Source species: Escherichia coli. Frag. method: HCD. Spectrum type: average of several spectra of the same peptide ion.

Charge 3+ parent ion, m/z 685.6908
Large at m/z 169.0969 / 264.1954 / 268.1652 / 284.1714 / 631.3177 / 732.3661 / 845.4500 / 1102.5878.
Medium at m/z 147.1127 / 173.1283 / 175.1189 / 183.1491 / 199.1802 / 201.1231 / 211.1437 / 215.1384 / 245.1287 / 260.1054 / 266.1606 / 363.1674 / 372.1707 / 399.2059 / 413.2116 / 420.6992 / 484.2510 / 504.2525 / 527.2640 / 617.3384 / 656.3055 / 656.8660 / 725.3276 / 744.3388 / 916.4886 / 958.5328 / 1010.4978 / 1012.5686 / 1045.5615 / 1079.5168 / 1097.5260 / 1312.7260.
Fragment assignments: 147.1127 (y(1)) | 284.1714 (y(2)) | 413.2116 (y(3)) | 484.2510 (y(4)) | 631.3177 (y(5)) | 732.3661 (y(6)) | 845.4500 (y(7)) | 958.5328 (y(8)) | 1045.5615 (y(9)) | 1102.5878 (y(10)) | 1312.7260 (y(12)) | 656.8660 (y(12)²⁺) | 169.0969 (b(2)) | 268.1652 (b(3)) | 399.2059 (b(4)) | 527.2640 (b(5)) | 656.3055 (b(6)) | 1010.4978 (b(10)) | 1097.5260 (b(11)) | 266.1606 (y(2)-H2O) | 725.3276 (b(7)-H2O) | 1079.5168 (b(11)-H2O) | 173.1283 (int(SL-CO)) | 183.1491 (int(PL-CO)) | 201.1231 (int(SL)) | 211.1437 (int(PL)) | 215.1384 (int(LT)) | 260.1054 (int(MQ))
Peptide call: PAVMQESPLGSLLTFAEHK (99%)
Modified residues: none; Share of listed intensity explained: 75%; Bond coverage: 16 of 18; From protein: Hydroxycarboxylate dehydrogenase B (hcxB, P30178); Residues: 217-235; Taxon: Escherichia coli; Residues the ladder does not order: P1-A2, P8-L9